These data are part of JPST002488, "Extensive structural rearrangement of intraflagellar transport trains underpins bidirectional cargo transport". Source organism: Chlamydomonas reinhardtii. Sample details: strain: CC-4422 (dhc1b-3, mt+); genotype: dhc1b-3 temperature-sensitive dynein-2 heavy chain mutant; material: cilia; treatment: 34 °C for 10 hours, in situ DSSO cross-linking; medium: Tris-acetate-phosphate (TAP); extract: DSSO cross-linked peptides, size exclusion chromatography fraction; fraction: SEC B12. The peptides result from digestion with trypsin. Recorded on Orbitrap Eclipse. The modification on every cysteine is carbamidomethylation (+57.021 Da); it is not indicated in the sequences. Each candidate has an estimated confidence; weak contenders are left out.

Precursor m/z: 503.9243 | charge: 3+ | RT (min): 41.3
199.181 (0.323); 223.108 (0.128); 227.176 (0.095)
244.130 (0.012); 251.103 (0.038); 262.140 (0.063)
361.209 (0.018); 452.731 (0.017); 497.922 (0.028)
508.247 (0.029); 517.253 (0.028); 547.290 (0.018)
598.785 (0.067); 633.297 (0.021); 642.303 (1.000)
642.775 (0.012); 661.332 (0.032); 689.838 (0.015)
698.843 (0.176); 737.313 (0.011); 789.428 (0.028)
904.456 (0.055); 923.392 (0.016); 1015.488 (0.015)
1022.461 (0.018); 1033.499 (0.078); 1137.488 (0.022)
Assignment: LISYEDKNWVDK, 99%
Modified residues: none | Bonds covered: 10 of 11 | Precursor neutral mass: 1508.751 Da | Residues whose order the peaks leave open: D11-K12
Annotated peaks:
642.303	y(10)++
199.181	a(2)
698.843	y(11)++
223.108	int SY-CO
227.176	b(2)
1033.499	y(8)
598.785	y(9)++
262.140	y(2)
904.456	y(7)
251.103	int SY
661.332	y(5)
508.247	y(8)-H2O++
497.922	precursor-H2O+++
789.428	y(6)
517.253	y(8)++
633.297	y(10)-H2O++
361.209	y(3)
547.290	y(4)
452.731	y(7)++
689.838	y(11)-H2O++
1015.488	y(8)-H2O
244.130	y(2)-H2O